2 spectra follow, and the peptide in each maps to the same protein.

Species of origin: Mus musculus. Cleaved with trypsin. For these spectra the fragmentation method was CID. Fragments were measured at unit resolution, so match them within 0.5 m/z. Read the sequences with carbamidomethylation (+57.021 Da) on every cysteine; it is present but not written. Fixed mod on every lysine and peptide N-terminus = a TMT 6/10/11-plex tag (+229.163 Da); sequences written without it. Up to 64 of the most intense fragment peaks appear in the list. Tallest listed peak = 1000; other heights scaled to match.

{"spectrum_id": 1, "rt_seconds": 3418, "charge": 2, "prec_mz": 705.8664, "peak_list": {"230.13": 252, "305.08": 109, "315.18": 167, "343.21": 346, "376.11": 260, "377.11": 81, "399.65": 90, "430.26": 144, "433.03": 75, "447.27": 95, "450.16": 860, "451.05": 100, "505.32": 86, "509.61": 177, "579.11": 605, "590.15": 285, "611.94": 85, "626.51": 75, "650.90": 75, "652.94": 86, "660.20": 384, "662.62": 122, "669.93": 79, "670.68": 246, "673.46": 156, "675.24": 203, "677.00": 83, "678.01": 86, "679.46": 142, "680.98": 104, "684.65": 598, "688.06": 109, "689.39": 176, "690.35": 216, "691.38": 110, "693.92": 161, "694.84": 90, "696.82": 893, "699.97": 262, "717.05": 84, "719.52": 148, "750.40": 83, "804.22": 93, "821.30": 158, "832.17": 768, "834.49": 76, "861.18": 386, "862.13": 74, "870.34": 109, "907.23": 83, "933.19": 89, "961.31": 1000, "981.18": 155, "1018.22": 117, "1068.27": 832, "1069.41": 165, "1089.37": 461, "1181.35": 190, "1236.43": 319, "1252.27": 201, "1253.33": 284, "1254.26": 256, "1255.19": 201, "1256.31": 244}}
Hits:
* ISCIEEGAFR (0.99)
Identified fragments: 315.18 is a1, 343.21 is b1, 430.26 is b2, 433.03 is y4-NH3, 450.16 is y4, 451.05 is y4 iso1, 579.11 is y5, 590.15 is b3, 675.24 is a4, 696.82 is prec-H2O²⁺, 821.30 is y7, 832.17 is b5, 961.31 is b6, 981.18 is y8, 1018.22 is b7, 1068.27 is y9, 1069.41 is y9 iso1, 1089.37 is b8, 1236.43 is b9

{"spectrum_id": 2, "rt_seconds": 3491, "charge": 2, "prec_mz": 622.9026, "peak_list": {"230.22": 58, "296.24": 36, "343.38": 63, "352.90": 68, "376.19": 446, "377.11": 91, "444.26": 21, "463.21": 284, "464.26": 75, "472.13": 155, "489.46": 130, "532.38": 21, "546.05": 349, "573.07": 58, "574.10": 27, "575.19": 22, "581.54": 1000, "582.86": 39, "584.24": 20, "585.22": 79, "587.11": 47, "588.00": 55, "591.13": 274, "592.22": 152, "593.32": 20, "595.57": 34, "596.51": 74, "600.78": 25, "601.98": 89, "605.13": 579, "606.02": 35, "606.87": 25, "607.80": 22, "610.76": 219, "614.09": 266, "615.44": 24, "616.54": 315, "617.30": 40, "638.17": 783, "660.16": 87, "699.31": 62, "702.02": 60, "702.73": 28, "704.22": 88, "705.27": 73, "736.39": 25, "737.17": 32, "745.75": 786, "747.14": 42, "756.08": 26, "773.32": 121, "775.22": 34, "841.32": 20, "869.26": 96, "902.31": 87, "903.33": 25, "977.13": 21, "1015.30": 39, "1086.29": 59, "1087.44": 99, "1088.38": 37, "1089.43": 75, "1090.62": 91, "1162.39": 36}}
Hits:
* LELNGIK (0.99)
Identified fragments: 376.19 is y1, 377.11 is y1 iso1, 444.26 is a2, 472.13 is b2, 489.46 is y2, 546.05 is y3, 585.22 is b3, 660.16 is y4, 699.31 is b4, 773.32 is y5, 841.32 is a6, 869.26 is b6, 902.31 is y6, 903.33 is y6 iso1

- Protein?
  Slit homolog 1 protein (Slit1, Q80TR4).